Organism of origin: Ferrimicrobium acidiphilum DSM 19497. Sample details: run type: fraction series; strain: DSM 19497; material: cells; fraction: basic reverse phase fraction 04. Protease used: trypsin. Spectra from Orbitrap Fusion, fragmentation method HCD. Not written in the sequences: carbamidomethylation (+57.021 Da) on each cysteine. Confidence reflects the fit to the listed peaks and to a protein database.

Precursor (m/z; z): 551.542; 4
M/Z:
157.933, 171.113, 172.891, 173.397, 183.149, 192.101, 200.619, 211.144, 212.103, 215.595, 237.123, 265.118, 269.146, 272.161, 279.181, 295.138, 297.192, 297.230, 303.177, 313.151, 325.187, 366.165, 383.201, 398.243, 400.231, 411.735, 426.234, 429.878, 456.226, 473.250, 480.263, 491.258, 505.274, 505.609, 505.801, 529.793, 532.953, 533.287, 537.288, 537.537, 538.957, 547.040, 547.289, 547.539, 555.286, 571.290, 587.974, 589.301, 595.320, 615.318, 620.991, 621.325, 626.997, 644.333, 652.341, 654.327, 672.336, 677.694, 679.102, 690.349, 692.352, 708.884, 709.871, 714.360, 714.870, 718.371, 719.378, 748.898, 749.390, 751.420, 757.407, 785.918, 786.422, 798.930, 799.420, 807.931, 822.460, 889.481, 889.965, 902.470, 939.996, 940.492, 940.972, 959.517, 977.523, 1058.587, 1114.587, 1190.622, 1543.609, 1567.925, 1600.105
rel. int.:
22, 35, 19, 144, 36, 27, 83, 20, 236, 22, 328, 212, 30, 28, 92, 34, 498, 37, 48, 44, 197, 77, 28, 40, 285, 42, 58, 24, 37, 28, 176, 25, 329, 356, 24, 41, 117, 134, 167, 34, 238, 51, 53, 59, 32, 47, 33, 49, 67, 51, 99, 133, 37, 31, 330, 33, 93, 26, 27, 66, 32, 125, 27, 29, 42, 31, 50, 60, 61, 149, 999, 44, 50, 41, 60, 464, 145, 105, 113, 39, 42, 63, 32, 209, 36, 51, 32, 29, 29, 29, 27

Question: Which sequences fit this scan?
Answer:
  GPGITYTPINMVHATLHPGAR, 99%

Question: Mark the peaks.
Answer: 171.113 is int(GI); 183.149 is int(PI-CO); 200.619 is y4 2+; 211.144 is int(PI); 212.103 is b3; 237.123 is int(TY-CO); 265.118 is int(TY); 269.146 is y5 2+; 272.161 is int(GIT); 297.192 is a4; 303.177 is y3; 325.187 is b4; 366.165 is int(TYT); 383.201 is y4-NH3; 398.243 is a5; 400.231 is y4; 411.735 is y8 2+; 426.234 is b5; 456.226 is int(PINM); 480.263 is y9 2+; 505.274 is y14 3+; 505.609 is y14 3+ isotope; 529.793 is y10 2+; 537.288 is y5; 538.957 is y15 3+; 547.040 is prec-H2O 4+; 547.289 is prec-NH3 4+; 547.539 is prec-NH3 4+ isotope; 571.290 is b6-H2O; 589.301 is b6; 595.320 is y11 2+; 626.997 is y17 3+; 652.341 is y12 2+; 672.336 is b7-H2O; 690.349 is b7; 692.352 is int(PINMVH); 708.884 is y13 2+; 748.898 is y14-NH3 2+; 751.420 is y7; 757.407 is y14 2+; 798.930 is y15-H2O 2+; 799.420 is y15-NH3 2+; 807.931 is y15 2+; 822.460 is y8; 902.470 is b17 2+; 939.996 is y17 2+; 940.492 is y17 2+ isotope; 959.517 is y9; 1058.587 is y10